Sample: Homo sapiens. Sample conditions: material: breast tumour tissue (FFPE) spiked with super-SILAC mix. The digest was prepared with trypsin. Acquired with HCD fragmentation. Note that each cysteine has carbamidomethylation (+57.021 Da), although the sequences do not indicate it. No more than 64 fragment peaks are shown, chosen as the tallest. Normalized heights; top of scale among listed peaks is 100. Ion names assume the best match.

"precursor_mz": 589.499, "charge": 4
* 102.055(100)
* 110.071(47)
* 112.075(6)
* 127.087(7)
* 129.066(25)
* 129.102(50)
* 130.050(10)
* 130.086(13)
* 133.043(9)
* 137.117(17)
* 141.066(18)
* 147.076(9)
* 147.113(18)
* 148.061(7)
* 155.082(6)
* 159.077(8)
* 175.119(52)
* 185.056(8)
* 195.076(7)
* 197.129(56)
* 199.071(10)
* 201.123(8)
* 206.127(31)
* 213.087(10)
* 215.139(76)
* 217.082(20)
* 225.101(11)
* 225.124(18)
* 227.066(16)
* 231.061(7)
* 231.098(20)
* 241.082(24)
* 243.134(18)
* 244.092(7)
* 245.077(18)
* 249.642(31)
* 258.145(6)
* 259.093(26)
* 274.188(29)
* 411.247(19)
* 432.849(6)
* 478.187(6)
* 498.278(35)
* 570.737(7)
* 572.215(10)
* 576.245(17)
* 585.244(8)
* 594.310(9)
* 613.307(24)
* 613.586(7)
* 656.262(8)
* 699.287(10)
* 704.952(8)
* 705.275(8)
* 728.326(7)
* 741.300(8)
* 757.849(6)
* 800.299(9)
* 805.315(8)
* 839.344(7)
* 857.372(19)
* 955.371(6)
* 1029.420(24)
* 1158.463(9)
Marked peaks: 175.119: y1 +R, 274.188: y2 +V, 411.247: y3 +H, 206.127: y3^2, 498.278: y4 +S, 249.642: y4^2, 613.307: y5 +D, 728.326: y6 +D, 857.372: y7 +E, 1029.420: y9 +GD, 1158.463: y10 +E, 243.134: b2 +EL, 955.371: y8-NH3, 478.187: y8-NH3^2, 570.737: y10-H2O^2, 225.124: b2-H2O, 805.315: b13-NH3^2, 102.055: a1, 215.139: a2, 217.082: DE-CO internal, 227.066: DE-H2O internal, 231.061: DD internal, 231.098: EE-CO internal, 241.082: EE-H2O internal, 245.077: DE internal, 259.093: EE internal, 110.071: imm. H, 133.043: imm. C(cam)
ID: ELEECQRNHEGDEDDSHVR with an M+1 precursor, likely / ELEECQRN[+0.9840]HEGDEDDSHVR, long shot / ELEECQ[+0.9840]RNHEGDEDDSHVR, long shot